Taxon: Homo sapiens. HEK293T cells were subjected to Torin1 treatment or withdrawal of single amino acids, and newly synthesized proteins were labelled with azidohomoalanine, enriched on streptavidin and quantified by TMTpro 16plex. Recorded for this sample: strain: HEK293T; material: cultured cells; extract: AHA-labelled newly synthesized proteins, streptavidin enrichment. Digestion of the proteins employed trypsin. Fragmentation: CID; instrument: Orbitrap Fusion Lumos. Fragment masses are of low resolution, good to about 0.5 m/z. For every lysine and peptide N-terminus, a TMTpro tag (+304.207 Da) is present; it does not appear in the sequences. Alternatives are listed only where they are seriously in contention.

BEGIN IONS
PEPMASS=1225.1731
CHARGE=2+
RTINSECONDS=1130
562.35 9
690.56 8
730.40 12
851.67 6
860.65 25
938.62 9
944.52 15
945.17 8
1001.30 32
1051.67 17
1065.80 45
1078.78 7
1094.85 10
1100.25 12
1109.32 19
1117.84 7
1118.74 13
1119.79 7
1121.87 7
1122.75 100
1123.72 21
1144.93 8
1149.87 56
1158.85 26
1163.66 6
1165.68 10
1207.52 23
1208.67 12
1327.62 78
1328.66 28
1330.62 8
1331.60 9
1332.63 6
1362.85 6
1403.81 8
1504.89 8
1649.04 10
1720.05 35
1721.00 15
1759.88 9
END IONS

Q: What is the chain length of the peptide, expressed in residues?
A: 19 residues long.

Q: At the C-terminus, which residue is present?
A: Aspartate, D.

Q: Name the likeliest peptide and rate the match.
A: {"SAVQKPPSTGSAPAIESVD": "confident, 99%"}

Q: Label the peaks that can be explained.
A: {"b3 or y5": 562.35, "b4": 690.56, "y7": 730.40, "b12-H2O²⁺": 851.67, "b12²⁺": 860.65, "y16²⁺ or b14²⁺": 944.52, "b15²⁺": 1001.30, "b16²⁺": 1065.80, "a5": 1094.85, "b17²⁺": 1109.32, "b5": 1122.75, "b5 iso1": 1123.72, "b18-H2O²⁺": 1149.87, "b18²⁺": 1158.85, "y14": 1327.62, "y14 iso1": 1328.66, "b8": 1403.81, "b9": 1504.89, "b11": 1649.04, "b12": 1720.05, "b12 iso1": 1721.00, "y15": 1759.88}

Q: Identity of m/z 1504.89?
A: m/z 1504.89 is assigned as b9, that is, the first 9 residues (SAVQKPPST), charge 1+.